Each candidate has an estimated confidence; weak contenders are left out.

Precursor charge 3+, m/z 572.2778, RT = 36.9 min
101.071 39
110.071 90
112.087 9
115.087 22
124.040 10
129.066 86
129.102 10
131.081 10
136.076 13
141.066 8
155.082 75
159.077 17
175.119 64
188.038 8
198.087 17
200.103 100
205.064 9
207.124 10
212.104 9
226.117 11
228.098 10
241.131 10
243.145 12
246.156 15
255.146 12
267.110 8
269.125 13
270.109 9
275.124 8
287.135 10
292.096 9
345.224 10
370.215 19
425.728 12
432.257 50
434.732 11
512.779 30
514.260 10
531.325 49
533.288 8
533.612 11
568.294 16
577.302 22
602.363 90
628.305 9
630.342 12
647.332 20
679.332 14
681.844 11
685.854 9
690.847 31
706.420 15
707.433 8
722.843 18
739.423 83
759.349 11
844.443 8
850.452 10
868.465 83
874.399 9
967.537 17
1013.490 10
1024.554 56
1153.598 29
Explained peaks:
- 175.119: y1 +R
- 246.156: y2 +A
- 345.224: y3 +V
- 432.257: y4 +S
- 531.325: y5 +V
- 602.363: y6 +A
- 739.423: y7 +H
- 370.215: y7++
- 868.465: y8 +E
- 434.732: y8++
- 967.537: y9 +V
- 1024.554: y10 +G
- 512.779: y10++
- 1153.598: y11 +E
- 577.302: y11++
- 679.332: y13++ +GM[+15.9949]
- 722.843: y14++ +S
- 129.066: b2 +AG
- 200.103: b3 +A
- 850.452: y8-H2O
- 425.728: y8-H2O++
- 568.294: y11-H2O++
- 647.332: y13-CH4SO++
- 690.847: y14-CH4SO++
- 101.071: a2
- 131.081: int AS-CO
- 141.066: int AS-H2O
- 159.077: int AS
- 205.064: int GM[+15.9949]
- 267.110: int EH
- 287.135: int GAAS
- 292.096: int SGM[+15.9949]
- 110.071: immonium H
- 112.087: immonium R-NH3
Hits:
  AGAASGM[+15.9949]EGVEHAVSVAR 99%
Chemical formula: C69H115N23O26S
Calculated mass: 1713.8104 Da
Mass error: +0.7 ppm
Bonds covered: 15 of 17
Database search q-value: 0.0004
Protein's organism: Haloferax volcanii

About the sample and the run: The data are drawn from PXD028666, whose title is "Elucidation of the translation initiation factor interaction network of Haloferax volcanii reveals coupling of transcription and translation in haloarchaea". Derived from Haloferax volcanii. The peptides come from proteins digested with trypsin. Peptides were fragmented with HCD and the spectra were recorded on LTQ Orbitrap Velos.